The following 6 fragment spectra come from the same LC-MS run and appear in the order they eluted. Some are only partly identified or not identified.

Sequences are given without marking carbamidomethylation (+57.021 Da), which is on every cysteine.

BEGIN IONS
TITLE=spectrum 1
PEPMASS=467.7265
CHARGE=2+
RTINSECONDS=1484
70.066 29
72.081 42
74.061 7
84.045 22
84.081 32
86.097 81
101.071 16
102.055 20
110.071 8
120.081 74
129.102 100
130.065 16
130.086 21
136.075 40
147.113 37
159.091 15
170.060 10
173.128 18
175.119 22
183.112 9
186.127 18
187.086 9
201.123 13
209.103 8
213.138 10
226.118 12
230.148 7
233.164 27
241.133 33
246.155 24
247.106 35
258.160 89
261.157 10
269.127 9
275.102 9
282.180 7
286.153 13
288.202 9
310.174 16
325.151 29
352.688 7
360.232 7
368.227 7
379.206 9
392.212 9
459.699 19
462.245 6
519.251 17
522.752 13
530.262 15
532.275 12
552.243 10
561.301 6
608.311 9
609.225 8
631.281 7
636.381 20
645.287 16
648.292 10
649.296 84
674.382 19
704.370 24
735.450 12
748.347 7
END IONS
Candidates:
1. WVPCGTSK (prob. 99%)
Elemental formula: C41H63N11O12S | Bond coverage: 4 of 7 | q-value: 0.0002 | Neutral mass: 933.438 Da
Fragment annotation: y1 at 147.113 | y4 at 392.212 | y5 at 552.243 | y6 at 649.296 | y6^2+ at 325.151 | b2 at 286.153 | y1-H2O at 129.102 | y1-NH3 at 130.086 | y6-H2O at 631.281 | a2 at 258.160 | imm. P at 70.066 | imm. V at 72.081 | imm. T at 74.061 | imm. K-NH3 at 84.081 | imm. W at 159.091

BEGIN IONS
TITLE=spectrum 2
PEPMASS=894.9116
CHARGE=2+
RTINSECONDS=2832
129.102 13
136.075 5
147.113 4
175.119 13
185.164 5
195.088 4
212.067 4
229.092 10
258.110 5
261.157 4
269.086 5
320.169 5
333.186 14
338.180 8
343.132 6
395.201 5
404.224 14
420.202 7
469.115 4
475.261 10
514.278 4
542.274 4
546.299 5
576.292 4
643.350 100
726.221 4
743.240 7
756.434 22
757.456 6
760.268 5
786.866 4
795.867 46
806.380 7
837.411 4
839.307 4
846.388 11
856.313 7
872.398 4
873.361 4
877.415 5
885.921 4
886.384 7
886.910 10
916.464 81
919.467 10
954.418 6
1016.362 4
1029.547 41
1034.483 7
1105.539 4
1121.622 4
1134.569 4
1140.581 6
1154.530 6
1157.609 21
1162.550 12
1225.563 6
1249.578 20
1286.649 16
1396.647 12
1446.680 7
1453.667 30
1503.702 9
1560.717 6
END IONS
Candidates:
1. NNGGCEQICLPAAAGTR (prob. 99%)
Elemental formula: C70H117N25O26S2 | Bond coverage: 14 of 16 | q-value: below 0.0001 | Neutral mass: 1787.809 Da
Fragment annotation: y1 at 175.119 | y3 at 333.186 | y4 at 404.224 | y5 at 475.261 | y6 at 546.299 | y7 at 643.350 | y8 at 756.434 | y9 at 916.464 | y10 at 1029.547 | y11 at 1157.609 | y12 at 1286.649 | y13 at 1446.680 | y14 at 1503.702 | y15 at 1560.717 | b2 at 229.092 | b4 at 343.132 | b7 at 760.268 | y11-NH3 at 1140.581 | b2-NH3 at 212.067 | b3-NH3 at 269.086 | b7-NH3 at 743.240 | b9-NH3 at 1016.362 | EQ internal at 258.110

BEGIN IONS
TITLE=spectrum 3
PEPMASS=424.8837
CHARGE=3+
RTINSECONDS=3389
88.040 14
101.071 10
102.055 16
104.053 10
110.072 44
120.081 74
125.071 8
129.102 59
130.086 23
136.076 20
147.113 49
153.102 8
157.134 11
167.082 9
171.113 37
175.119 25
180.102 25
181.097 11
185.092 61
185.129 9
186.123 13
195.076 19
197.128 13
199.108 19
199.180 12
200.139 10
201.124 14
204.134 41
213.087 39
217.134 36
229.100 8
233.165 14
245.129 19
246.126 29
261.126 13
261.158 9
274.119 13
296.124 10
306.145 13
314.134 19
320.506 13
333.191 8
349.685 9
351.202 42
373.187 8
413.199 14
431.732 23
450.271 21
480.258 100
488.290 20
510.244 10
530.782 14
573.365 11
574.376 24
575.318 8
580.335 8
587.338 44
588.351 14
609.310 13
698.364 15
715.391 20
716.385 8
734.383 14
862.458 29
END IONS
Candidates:
1. DPTPFQHVFGK (prob. 99%)
Elemental formula: C60H85N15O16 | Bond coverage: 8 of 10 | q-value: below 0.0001 | Neutral mass: 1271.629 Da
Fragment annotation: y1 at 147.113 | y2 at 204.134 | y3 at 351.202 | y4 at 450.271 | y6 at 715.391 | y7 at 862.458 | y7^2+ at 431.732 | y8^2+ at 480.258 | y8^3+ at 320.506 | y9^2+ at 530.782 | b2 at 213.087 | b3 at 314.134 | y1-H2O at 129.102 | y1-NH3 at 130.086 | y2-H2O at 186.123 | y3-H2O at 333.191 | y6-NH3 at 698.364 | y6-NH3^2+ at 349.685 | b2-H2O at 195.076 | b3-H2O at 296.124 | a1 at 88.040 | a2 at 185.092 | PT-CO internal at 171.113 | PT-H2O internal at 181.097 | PT internal at 199.108 | PF-CO internal at 217.134 | PF internal at 245.129 | PFQ internal at 373.187 | PFQH internal at 510.244 | PFQHV internal at 609.310 | imm. Q at 101.071 | imm. H at 110.072 | imm. F at 120.081

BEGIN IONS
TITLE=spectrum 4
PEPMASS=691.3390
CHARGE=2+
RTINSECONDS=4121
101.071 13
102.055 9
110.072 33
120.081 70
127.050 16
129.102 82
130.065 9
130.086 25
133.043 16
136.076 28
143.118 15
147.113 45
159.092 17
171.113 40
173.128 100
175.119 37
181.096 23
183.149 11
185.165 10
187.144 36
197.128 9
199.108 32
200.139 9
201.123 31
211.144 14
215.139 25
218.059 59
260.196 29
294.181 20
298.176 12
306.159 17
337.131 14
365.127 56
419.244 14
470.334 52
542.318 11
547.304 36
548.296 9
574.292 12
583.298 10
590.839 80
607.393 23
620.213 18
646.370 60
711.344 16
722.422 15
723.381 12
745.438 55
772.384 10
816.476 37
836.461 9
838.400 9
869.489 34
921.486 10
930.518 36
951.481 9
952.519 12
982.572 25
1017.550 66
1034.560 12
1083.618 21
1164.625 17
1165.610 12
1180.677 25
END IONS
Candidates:
1. CGFSNAVVQIMR (prob. 99%)
Elemental formula: C58H96N18O17S2 | Bond coverage: 10 of 11 | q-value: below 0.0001 | Neutral mass: 1380.663 Da
Fragment annotation: y1 at 175.119 | y2 at 306.159 | y3 at 419.244 | y4 at 547.304 | y5 at 646.370 | y6 at 745.438 | y7 at 816.476 | y8 at 930.518 | y9 at 1017.550 | y10 at 1164.625 | b2 at 218.059 | b3 at 365.127 | b6-NH3 at 620.213 | a1 at 133.043 | a3 at 337.131 | imm. Q at 101.071 | imm. F at 120.081

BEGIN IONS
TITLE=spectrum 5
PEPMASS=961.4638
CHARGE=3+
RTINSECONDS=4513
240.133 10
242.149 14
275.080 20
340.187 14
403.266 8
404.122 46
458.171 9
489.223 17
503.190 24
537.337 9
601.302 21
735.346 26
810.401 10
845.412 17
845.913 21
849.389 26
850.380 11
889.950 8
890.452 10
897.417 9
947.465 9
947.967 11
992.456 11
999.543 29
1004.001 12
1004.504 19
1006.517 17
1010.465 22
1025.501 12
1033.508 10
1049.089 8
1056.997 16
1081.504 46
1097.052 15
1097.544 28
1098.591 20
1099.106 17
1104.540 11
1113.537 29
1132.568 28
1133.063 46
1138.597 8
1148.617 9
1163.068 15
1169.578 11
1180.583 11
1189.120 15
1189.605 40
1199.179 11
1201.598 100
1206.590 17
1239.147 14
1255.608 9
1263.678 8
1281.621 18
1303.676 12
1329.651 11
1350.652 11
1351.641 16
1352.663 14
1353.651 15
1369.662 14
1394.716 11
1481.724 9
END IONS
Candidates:
1. VASDGQVLDTLETSLAEQQHEEAQQR (prob. 60%)
2. other (prob. 40%)
Neutral mass: 2881.370 Da
Fragment annotation: y7 at 897.417 | y18^2+ at 1056.997 | y19^2+ at 1113.537 | y20^2+ at 1163.068 | y22^2+ at 1255.608 | b13 at 1329.651 | b3-H2O at 240.133

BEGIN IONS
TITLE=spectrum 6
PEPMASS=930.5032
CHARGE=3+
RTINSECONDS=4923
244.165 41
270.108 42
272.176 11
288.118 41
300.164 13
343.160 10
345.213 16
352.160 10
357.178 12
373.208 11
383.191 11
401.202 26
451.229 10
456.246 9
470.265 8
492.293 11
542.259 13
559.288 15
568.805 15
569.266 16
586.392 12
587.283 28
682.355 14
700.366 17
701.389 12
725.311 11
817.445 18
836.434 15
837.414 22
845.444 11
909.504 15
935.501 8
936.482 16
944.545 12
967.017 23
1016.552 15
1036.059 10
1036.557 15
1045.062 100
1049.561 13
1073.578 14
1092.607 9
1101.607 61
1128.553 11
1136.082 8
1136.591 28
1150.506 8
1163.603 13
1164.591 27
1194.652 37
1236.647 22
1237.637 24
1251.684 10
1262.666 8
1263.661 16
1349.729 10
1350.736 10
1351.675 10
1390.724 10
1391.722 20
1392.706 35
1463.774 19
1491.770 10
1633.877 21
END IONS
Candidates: unassigned
Neutral mass: 2788.488 Da

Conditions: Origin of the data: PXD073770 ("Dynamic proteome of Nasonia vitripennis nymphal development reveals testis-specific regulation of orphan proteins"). Species of origin: Nasonia vitripennis. Proteomic profiling of heads, legs and testes of Nasonia vitripennis males across four successive pupal stages (white, red-eyed white, bicolor, black nymph), with a focus on testis differentiation. Each tissue and stage was sampled as three independent pools of 64 wasps. The protease used was trypsin. Measured on Q Exactive HF.